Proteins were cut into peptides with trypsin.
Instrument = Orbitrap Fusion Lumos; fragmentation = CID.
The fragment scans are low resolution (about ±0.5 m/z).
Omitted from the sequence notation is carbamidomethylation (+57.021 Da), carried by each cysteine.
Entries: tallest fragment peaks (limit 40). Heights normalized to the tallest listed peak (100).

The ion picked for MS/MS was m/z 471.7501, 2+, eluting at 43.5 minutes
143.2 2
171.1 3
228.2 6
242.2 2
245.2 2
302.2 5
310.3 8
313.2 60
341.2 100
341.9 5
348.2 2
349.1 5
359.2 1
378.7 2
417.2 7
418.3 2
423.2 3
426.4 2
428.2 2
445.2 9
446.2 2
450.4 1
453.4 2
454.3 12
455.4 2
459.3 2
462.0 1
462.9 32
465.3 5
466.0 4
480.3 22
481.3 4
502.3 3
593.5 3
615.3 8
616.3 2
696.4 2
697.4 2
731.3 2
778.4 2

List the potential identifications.
EGYLGLYK
Assignment confidence: 95%

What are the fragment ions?
p-H2O^2+ = 462.9 | y(4) = 480.3 | b(4)-H2O = 445.2 | y(2) = 310.3 | b(6)-H2O = 615.3 | y(4) iso1 = 481.3 | b(5)-H2O = 502.3 | y(3) = 423.2 | y(5) = 593.5 | b(4)-H2O iso1 = 446.2 | b(7)-H2O = 778.4 | b(6)-H2O iso1 = 616.3

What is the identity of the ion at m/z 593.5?
It is y(5) at m/z 593.5: the last 5 residues (LGLYK), charge 1+.